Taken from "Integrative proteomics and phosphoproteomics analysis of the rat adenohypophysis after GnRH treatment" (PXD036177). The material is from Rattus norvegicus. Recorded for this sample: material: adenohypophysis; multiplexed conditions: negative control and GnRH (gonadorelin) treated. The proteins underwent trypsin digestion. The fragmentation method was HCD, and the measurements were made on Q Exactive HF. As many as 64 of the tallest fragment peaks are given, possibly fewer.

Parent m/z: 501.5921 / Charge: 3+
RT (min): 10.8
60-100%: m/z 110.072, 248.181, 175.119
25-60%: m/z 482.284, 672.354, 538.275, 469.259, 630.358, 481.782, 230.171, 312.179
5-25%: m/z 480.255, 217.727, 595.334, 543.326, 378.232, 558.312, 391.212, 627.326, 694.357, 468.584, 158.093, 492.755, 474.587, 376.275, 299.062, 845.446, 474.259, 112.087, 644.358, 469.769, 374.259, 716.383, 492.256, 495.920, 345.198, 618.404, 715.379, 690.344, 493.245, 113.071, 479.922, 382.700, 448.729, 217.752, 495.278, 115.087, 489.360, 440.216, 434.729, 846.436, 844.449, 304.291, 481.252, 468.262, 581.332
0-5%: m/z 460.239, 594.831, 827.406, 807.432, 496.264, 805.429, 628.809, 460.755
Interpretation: (tmt)-DVNNHSM(ox)TAIR - high
Modifications: a TMT 6/10/11-plex tag on the N-terminus and oxidation on M7 | Precursor error: +2.3 ppm | Intensity explained: 38% | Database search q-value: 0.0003 | Observed mass: 1501.754 Da | Stretches of unproven order: V2-N3, M7-I10
Peaks accounted for: 110.072: Imm-H, 112.087: Imm-R-NH3, 158.093: y(1)-NH3, 175.119: y(1), 230.171: tag ion, 345.198: b(1), 440.216: b(6)-NH3^2, 448.729: b(6)^2, 495.920: parent-NH3^3, 543.326: y(5)-CH4SO, 558.312: b(3), 630.358: y(6)-CH4SO, 644.358: a(4), 672.354: b(4), 694.357: y(6)